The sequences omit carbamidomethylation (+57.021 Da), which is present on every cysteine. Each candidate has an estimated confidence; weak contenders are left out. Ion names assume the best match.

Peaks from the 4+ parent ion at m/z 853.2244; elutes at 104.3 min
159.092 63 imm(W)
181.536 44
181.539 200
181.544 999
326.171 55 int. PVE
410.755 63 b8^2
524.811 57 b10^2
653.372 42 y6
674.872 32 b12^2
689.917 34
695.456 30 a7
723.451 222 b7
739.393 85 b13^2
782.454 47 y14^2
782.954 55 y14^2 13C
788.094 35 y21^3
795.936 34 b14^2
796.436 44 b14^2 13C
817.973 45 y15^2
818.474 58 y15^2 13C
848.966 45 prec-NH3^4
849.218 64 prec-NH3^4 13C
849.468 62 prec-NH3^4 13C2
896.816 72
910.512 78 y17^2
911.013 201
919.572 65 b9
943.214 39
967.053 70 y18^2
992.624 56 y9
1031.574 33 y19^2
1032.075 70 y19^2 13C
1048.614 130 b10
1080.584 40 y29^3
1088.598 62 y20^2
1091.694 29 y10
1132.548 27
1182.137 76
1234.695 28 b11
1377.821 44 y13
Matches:
#1 LGRLPSVPVEWNEINAAWGQTVLLLHALANK: 99%
Chemical formula: C157H249N43O42
Precursor error: +0.4 ppm
Bonds covered: 15 of 30
From protein: Beclin-1 (BECN1, Q14457)
Species: Homo sapiens
Measured neutral mass: 3408.868 Da
Order not fixed by the main ion series: L1-G2, R3-V7, N15-A16, G19-T21, H26-K31

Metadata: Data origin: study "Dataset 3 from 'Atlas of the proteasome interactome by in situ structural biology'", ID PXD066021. The origin of the sample is Homo sapiens. SDA in situ photo-crosslinking, streptavidin pulldown of RPN11-tagged proteasomes, TEV elution, digestion, peptide SEC then SCX fractionation, Orbitrap Eclipse with FAIMS and BoxCar acquisition. Sample details: strain: HCT116; material: cells; genotype: RPN11 biotin-TEV tagged knock-in; treatment: in situ SDA UV crosslinking. The proteins had been digested by trypsin. MS instrument: Orbitrap Eclipse.